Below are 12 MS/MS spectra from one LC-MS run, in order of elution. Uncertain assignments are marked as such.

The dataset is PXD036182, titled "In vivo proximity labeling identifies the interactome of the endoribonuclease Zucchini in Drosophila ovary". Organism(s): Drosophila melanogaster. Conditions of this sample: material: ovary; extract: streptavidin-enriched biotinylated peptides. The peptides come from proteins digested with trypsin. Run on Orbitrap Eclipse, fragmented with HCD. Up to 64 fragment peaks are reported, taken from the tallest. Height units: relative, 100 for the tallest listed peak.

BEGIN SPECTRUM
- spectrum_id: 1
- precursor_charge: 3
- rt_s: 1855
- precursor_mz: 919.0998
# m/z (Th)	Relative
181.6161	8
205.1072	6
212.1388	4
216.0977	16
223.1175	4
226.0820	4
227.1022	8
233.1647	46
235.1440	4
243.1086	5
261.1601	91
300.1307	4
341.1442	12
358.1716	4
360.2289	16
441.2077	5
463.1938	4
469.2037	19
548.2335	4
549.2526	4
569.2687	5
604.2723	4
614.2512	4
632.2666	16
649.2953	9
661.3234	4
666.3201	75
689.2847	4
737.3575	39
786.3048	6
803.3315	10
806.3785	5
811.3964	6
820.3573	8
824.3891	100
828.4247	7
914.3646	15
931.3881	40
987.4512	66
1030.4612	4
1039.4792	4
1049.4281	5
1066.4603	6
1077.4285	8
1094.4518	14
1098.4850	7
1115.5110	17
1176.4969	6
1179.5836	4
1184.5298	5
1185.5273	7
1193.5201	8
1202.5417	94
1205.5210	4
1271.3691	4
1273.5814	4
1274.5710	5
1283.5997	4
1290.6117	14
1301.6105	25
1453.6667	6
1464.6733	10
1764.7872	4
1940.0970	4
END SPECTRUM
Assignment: LFVPENQYGNQYVSQYSAPRSSGY via the M+1 peak [high, 99%]
Labelled peaks: [(824.3891, "y8"), (1202.5417, "y11"), (261.1601, "b2"), (666.3201, "y6"), (987.4512, "y9"), (233.1647, "a2"), (737.3575, "y7"), (1301.6105, "y12"), (469.2037, "internal PENQ"), (1115.5110, "y10"), (216.0977, "internal SQ"), (632.2666, "internal PENQY"), (360.2289, "b3"), (1290.6117, "b11"), (341.1442, "internal PEN"), (1464.6733, "y13"), (649.2953, "y6-NH3"), (227.1022, "internal PE"), (1185.5273, "y11-NH3"), (1098.4850, "y10-NH3"), (828.4247, "b7"), (811.3964, "b7-NH3"), (1453.6667, "b12"), (1184.5298, "y11-H2O"), (243.1086, "internal NQ"), (569.2687, "y5"), (806.3785, "y8-H2O"), (549.2526, "y10-H2O(2+)"), (300.1307, "internal GNQ"), (1283.5997, "y12-H2O"), (1273.5814, "b11-NH3"), (689.2847, "internal PENQYG"), (463.1938, "internal NQYG")]

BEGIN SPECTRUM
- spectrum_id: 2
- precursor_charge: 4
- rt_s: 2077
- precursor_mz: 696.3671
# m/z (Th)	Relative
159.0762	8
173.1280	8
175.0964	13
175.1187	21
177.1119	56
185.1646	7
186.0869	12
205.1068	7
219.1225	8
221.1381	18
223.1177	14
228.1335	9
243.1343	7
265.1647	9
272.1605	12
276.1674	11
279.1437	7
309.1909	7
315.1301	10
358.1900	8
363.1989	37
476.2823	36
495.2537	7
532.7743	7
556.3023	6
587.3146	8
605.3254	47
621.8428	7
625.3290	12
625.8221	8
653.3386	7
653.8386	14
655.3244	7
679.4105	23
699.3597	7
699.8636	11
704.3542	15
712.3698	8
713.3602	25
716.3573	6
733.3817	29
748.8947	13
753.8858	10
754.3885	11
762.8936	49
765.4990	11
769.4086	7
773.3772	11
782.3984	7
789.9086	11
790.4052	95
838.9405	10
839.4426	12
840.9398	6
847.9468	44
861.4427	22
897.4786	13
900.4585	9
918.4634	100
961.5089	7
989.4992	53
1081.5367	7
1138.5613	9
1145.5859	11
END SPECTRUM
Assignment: SALEATHKGWGTSVVIGVAGAGQEISTR [high, 99%]
Labelled peaks: [(918.4634, "y9"), (790.4052, "y7"), (989.4992, "y10"), (762.8936, "b15(2+)"), (605.3254, "y5"), (847.9468, "b17(2+)"), (363.1989, "y3"), (476.2823, "y4"), (733.3817, "y6"), (713.3602, "b14(2+)"), (861.4427, "y8"), (175.1187, "y1"), (704.3542, "b14-H2O(2+)"), (897.4786, "b18(2+)"), (839.4426, "b17-H2O(2+) iso1"), (186.0869, "internal GQ"), (272.1605, "b3"), (1145.5859, "y12"), (276.1674, "y2"), (773.3772, "y7-NH3"), (754.3885, "b15-H2O(2+) iso1"), (315.1301, "internal GQE"), (838.9405, "b17-H2O(2+)"), (753.8858, "b15-H2O(2+)"), (1138.5613, "b11"), (900.4585, "y9-H2O"), (228.1335, "internal GVA"), (587.3146, "y5-H2O"), (159.0762, "b2"), (358.1900, "y6-H2O(2+)"), (243.1343, "internal LE"), (1081.5367, "b10"), (495.2537, "y10(2+)"), (961.5089, "b20(2+)"), (716.3573, "y6-NH3")]

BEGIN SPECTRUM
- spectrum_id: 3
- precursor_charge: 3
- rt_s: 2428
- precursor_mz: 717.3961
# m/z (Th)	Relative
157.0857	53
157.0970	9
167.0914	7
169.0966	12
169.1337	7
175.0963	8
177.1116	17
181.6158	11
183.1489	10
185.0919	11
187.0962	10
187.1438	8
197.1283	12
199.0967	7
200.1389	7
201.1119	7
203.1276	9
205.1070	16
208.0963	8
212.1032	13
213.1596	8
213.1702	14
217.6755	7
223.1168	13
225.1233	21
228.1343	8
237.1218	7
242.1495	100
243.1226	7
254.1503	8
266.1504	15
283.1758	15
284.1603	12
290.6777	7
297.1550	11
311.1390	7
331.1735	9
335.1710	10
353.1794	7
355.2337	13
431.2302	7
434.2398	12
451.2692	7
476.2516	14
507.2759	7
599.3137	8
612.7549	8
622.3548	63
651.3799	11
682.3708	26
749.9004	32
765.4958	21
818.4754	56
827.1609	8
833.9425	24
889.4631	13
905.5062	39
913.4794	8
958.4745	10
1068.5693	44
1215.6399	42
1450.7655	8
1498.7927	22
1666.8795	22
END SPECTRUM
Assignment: IQLQPAPSVFYSPVPSYKK via the M+1 peak [high, 99%]
Labelled peaks: [(242.1495, "b2"), (622.3548, "y5"), (818.4754, "y7"), (1068.5693, "y9"), (1215.6399, "y10"), (905.5062, "y8"), (749.9004, "y13(2+)"), (833.9425, "y15(2+)"), (1498.7927, "y13"), (1666.8795, "y15"), (225.1233, "b2-NH3"), (266.1504, "internal PAP"), (476.2516, "internal PSYK"), (355.2337, "b3"), (889.4631, "y16-NH3(2+)"), (169.0966, "internal PA"), (284.1603, "internal PSV"), (197.1283, "internal PV"), (297.1550, "internal QPA"), (185.0919, "internal PS"), (651.3799, "b6"), (157.0970, "internal PS-CO"), (599.3137, "y10-H2O(2+)"), (254.1503, "y4-H2O(2+)"), (431.2302, "internal PSVF"), (169.1337, "internal PV-CO"), (353.1794, "internal PAPS"), (311.1390, "internal FY")]

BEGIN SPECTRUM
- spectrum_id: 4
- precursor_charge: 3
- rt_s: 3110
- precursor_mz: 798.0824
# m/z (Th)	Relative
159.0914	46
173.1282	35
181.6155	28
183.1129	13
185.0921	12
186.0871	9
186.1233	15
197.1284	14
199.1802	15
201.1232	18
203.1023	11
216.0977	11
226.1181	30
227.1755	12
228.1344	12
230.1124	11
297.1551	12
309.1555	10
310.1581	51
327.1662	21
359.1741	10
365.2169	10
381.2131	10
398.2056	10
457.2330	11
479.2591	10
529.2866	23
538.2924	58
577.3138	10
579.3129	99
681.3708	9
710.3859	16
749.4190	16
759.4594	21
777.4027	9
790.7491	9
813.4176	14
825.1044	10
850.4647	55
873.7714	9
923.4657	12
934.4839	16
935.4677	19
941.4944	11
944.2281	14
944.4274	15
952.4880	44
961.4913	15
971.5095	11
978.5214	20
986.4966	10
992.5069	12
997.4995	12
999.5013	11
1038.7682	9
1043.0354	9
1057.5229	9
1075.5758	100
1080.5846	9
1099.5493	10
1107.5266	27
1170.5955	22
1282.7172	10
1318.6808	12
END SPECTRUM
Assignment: LIEK[Biotin]QGGFAFPQTAVPTSFK [fairly high, 90%]
Labelled peaks: [(1075.5758, "y10"), (579.3129, "y5"), (538.2924, "y10(2+)"), (850.4647, "y8"), (952.4880, "b7"), (226.1181, "internal PQ"), (529.2866, "y10-H2O(2+)"), (1170.5955, "b9"), (327.1662, "internal PQT"), (978.5214, "y9"), (935.4677, "b7-NH3"), (749.4190, "y7"), (934.4839, "b7-H2O"), (710.3859, "b4"), (199.1802, "a2"), (961.4913, "y9-NH3"), (813.4176, "b13-H2O(2+)"), (197.1284, "internal VP"), (227.1755, "b2"), (230.1124, "internal QT"), (398.2056, "internal PQTA"), (309.1555, "internal PQT-H2O"), (381.2131, "y3"), (1099.5493, "b8"), (186.0871, "internal QG")]

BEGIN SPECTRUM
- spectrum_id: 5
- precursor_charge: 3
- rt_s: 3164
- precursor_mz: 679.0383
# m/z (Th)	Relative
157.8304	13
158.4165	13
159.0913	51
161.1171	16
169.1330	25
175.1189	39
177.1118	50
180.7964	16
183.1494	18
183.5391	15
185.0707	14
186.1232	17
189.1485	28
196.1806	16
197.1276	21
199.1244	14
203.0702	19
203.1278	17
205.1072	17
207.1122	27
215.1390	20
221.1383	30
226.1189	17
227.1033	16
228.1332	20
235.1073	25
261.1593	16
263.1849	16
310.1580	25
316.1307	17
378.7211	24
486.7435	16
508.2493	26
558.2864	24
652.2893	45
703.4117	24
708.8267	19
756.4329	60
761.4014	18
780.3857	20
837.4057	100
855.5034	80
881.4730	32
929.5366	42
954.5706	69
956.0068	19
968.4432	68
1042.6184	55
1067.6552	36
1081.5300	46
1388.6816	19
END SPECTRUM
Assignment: [Carbamidomethyl]-TSLRGLAVVLMGKNTMMR [very low, 25%]; or something else [medium, 75%]
Labelled peaks: [(837.4057, "y7"), (855.5034, "b8"), (954.5706, "b9"), (968.4432, "y8"), (756.4329, "b7"), (1081.5300, "y9"), (652.2893, "y5"), (175.1189, "y1"), (1067.6552, "b10"), (378.7211, "b7(2+)"), (780.3857, "y6")]

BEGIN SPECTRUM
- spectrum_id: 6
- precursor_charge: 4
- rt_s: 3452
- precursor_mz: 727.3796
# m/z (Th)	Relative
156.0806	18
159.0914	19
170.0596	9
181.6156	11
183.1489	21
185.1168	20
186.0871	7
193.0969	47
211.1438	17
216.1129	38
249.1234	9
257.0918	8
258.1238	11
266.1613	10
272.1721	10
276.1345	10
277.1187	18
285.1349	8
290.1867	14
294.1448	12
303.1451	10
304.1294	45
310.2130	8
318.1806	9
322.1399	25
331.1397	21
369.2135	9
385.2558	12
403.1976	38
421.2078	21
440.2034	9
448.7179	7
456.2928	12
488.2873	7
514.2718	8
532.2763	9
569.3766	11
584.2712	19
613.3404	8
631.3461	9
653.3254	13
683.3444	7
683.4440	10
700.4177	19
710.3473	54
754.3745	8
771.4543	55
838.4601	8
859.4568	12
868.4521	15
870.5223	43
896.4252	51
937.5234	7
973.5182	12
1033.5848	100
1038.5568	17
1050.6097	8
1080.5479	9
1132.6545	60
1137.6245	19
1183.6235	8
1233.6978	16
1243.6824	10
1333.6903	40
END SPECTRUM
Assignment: [Carbamidomethyl]-WSPLGTYVVTFHKPGVAIWGGSSFQK [low, 40%]; or something else [low, 60%]
Labelled peaks: [(710.3473, "y7"), (896.4252, "y8"), (304.1294, "internal GTY-H2O"), (1333.6903, "y13"), (216.1129, "a1"), (322.1399, "internal GTY"), (331.1397, "b2"), (421.2078, "internal GTYV"), (159.0914, "W immonium"), (653.3254, "y6"), (973.5182, "y18(2+)"), (859.4568, "y24(3+)"), (303.1451, "a2"), (440.2034, "y8-NH3(2+)"), (532.2763, "internal PLGTY"), (631.3461, "internal PLGTYV"), (369.2135, "internal PLGT"), (1080.5479, "y10"), (1183.6235, "y22(2+)"), (448.7179, "y8(2+)")]

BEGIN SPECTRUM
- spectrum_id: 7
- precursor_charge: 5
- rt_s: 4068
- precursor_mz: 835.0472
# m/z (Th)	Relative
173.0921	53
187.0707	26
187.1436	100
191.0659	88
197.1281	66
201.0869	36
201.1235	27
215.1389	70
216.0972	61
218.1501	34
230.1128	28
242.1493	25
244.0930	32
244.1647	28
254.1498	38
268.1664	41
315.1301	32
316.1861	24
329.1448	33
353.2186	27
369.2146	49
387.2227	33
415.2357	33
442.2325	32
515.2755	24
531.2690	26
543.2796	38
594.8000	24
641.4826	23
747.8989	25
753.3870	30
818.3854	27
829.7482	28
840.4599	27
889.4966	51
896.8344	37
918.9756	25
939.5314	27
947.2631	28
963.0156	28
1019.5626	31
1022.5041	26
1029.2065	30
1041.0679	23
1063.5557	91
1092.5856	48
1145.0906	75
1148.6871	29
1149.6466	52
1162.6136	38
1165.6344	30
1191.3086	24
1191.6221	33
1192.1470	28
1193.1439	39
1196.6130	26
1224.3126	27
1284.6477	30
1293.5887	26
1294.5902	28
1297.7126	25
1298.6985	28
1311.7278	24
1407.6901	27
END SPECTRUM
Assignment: LTATITSGQINTHAQHIAQFC[Carbamidomethyl]SQSLAKLFITESLQIAK via the M+1 peak [low, 60%]; or something else [low, 40%]
Labelled peaks: [(187.1436, "a2"), (215.1389, "b2"), (197.1281, "b2-H2O"), (1149.6466, "y10"), (889.4966, "y8"), (369.2146, "b4-H2O"), (1092.5856, "y19(2+)"), (268.1664, "b3-H2O"), (218.1501, "y2"), (387.2227, "b4"), (1192.1470, "y21(2+)"), (201.1235, "y2-NH3"), (1224.3126, "y33(3+)"), (316.1861, "internal TIT")]

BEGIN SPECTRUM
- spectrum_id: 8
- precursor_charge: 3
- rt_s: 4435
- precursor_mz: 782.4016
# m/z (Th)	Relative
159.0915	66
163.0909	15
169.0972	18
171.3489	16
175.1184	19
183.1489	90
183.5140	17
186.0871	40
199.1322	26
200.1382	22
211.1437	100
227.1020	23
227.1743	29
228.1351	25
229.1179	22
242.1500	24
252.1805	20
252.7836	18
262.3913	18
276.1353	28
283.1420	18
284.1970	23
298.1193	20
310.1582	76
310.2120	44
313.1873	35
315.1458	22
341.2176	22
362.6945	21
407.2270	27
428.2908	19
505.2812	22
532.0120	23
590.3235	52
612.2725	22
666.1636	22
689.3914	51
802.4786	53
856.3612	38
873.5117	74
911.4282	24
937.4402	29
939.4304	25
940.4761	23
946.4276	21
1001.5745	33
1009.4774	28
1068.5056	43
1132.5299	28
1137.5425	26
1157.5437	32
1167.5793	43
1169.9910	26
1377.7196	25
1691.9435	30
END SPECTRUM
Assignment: FQIM[Oxidation]QQFFAWQAIVTSQVR via the M+1 peak [high, 99%]
Labelled peaks: [(873.5117, "y8"), (159.0915, "W immonium"), (802.4786, "y7"), (590.3235, "y5"), (689.3914, "y6"), (1068.5056, "b8-H2O"), (313.1873, "internal QAI"), (1001.5745, "y9"), (1157.5437, "b9"), (276.1353, "b2"), (939.4304, "b7"), (284.1970, "internal AIV"), (175.1184, "y1")]

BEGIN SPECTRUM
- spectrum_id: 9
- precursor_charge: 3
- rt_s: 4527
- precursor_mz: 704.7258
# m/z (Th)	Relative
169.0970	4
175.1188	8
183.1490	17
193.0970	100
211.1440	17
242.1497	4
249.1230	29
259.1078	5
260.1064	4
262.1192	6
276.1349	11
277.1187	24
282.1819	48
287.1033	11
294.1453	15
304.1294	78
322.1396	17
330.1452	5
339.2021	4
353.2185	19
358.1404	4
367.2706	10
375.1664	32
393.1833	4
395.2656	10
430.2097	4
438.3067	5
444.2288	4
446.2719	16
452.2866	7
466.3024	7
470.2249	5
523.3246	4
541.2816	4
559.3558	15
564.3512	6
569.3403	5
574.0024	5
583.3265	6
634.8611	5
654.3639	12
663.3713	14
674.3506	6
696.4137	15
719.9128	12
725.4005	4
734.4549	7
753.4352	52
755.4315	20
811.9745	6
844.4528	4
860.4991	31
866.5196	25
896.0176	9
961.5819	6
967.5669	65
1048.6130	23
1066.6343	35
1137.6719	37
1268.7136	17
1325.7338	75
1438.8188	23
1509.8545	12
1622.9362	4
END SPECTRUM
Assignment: [Carbamidomethyl]-YTAPLAIGMAVTLGHLGTIR [medium, 65%]; or something else [very low, 35%]
Labelled peaks: [(193.0970, "a1"), (304.1294, "b2-H2O"), (1325.7338, "y13"), (967.5669, "y9"), (753.4352, "y7"), (282.1819, "internal APL"), (1137.6719, "y11"), (1066.6343, "y10"), (375.1664, "b3-H2O"), (860.4991, "y17(2+)"), (866.5196, "y8"), (1438.8188, "y14"), (755.4315, "y15(2+)"), (353.2185, "internal APLA"), (322.1396, "b2"), (1268.7136, "y12"), (183.1490, "internal PL-CO"), (211.1440, "internal PL"), (446.2719, "y4"), (294.1453, "a2"), (696.4137, "y6"), (559.3558, "y5"), (663.3713, "y13(2+)"), (654.3639, "y13-H2O(2+)"), (719.9128, "y14(2+)"), (1509.8545, "y15"), (395.2656, "internal PLAI"), (896.0176, "y18(2+)"), (175.1188, "y1"), (452.2866, "internal PLAIG"), (811.9745, "y16(2+)"), (674.3506, "b6"), (583.3265, "internal PLAIGM"), (569.3403, "y11(2+)"), (634.8611, "y12(2+)"), (574.0024, "y17(3+)"), (169.0970, "internal AP"), (242.1497, "internal AIG"), (844.4528, "b8"), (260.1064, "internal GMA"), (1622.9362, "y16")]

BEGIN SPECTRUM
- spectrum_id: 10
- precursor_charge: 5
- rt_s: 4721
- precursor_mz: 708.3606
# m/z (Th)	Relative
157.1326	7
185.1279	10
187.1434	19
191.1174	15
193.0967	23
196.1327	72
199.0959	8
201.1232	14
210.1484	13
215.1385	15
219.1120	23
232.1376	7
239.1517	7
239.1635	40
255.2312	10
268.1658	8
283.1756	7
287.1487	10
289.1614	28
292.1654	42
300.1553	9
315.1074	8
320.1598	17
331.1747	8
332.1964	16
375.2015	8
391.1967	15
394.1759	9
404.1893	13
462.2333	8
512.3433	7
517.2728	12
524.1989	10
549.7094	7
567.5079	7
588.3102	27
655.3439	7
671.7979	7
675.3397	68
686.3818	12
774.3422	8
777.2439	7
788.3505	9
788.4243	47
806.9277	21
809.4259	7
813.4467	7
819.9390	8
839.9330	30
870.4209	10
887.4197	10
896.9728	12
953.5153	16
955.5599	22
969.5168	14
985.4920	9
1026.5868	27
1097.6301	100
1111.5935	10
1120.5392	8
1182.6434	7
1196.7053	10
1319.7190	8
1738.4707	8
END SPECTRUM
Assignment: ITAYHDSVTSTDYGVNFFKKFDLVLSALDNR via the M+1 peak [fairly high, 90%]
Labelled peaks: [(675.3397, "y6"), (788.4243, "y7"), (289.1614, "y2"), (588.3102, "y5"), (187.1434, "a2"), (320.1598, "internal YGV"), (215.1385, "b2"), (391.1967, "internal KFD"), (404.1893, "y3"), (517.2728, "y4"), (887.4197, "b8"), (788.3505, "b7"), (300.1553, "internal ALD"), (268.1658, "b3-H2O")]

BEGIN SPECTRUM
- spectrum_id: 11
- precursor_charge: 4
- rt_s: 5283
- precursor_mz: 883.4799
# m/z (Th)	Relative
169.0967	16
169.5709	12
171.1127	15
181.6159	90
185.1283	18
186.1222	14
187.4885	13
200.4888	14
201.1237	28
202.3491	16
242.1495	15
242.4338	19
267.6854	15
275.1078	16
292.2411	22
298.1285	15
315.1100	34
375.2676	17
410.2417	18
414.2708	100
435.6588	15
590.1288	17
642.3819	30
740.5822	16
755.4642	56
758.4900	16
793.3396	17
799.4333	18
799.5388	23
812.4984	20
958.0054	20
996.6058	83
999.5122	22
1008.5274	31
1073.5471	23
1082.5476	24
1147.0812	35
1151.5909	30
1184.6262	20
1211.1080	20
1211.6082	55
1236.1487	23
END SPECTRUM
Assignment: AVFEHNLLSASKLYNNITFEELGALLDIPAVK via the M+1 peak [fairly high, 90%]
Labelled peaks: [(414.2708, "y4"), (996.6058, "y10"), (755.4642, "y7"), (1211.6082, "b21(2+) iso1"), (1008.5274, "b18(2+)"), (642.3819, "y6"), (1151.5909, "b11-H2O"), (201.1237, "internal LS"), (1073.5471, "b19-NH3(2+)"), (958.0054, "b17(2+)"), (1211.1080, "b21(2+)"), (185.1283, "internal AL"), (169.0967, "internal PA"), (242.1495, "internal LGA"), (171.1127, "b2")]

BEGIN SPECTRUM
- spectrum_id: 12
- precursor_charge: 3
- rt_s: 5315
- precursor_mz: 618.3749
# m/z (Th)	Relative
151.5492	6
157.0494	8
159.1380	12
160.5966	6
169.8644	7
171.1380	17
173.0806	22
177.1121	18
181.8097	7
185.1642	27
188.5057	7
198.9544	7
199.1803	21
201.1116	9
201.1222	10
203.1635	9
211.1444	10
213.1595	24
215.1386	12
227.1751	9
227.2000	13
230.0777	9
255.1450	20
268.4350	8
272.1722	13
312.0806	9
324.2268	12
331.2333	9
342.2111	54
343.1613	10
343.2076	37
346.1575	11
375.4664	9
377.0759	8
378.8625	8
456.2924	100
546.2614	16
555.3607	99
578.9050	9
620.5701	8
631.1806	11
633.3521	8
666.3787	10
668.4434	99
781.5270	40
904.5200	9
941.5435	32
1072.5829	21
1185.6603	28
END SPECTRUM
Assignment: FKPLLLNDMLLVLAPR [fairly high, 90%]
Labelled peaks: [(456.2924, "y4"), (668.4434, "y6"), (555.3607, "y5"), (781.5270, "y7"), (343.2076, "y3"), (941.5435, "b8"), (1185.6603, "b10"), (185.1642, "internal LV-CO"), (213.1595, "internal LV"), (199.1803, "internal LL-CO"), (1072.5829, "b9"), (255.1450, "y2-NH3"), (272.1722, "y2"), (324.2268, "internal PLL"), (666.3787, "internal PLLLND"), (343.1613, "internal LND"), (211.1444, "internal PL"), (227.1751, "internal LL"), (230.0777, "internal ND")]